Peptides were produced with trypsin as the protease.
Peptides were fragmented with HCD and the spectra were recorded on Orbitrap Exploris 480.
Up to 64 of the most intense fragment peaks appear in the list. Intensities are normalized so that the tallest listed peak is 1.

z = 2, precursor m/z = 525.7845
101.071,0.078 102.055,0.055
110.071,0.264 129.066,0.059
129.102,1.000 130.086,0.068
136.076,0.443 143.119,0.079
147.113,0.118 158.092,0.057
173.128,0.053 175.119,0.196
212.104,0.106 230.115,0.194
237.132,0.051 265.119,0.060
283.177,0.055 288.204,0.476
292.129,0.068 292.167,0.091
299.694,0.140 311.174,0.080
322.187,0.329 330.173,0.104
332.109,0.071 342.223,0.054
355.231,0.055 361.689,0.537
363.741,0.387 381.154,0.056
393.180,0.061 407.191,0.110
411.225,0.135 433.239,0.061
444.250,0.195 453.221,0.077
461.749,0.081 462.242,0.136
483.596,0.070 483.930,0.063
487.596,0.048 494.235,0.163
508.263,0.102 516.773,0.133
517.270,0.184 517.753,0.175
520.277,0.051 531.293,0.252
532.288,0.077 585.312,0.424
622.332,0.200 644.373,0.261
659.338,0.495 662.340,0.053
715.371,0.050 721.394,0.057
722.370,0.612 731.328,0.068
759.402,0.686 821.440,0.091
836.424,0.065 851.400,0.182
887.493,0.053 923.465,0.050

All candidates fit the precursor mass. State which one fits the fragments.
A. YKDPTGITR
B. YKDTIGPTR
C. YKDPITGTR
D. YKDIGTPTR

D
For the b and y ions, the match counts are 7 for A, 7 for B, 7 for C and 9 for D.

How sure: 99%
Fragment assignments: 136.076 [Imm-Y]; 158.092 [y1-NH3]; 175.119 [y1]; 292.167 [b2]; 407.191 [b3]; 444.250 [y8²⁺]; 516.773 [precursor-H2O²⁺]; 517.270 [precursor-NH3²⁺]; 520.277 [b4]; 531.293 [y5]; 644.373 [y6]; 759.402 [y7]; 887.493 [y8]
Apparently also in the isolation window: ESDVKGDFR/2 at m/z 526.76, with 322.187 [y2]; 332.109 [b3]; 494.235 [y4]; 622.332 [y5]; 721.394 [y6]; 836.424 [y7]; 923.465 [y8]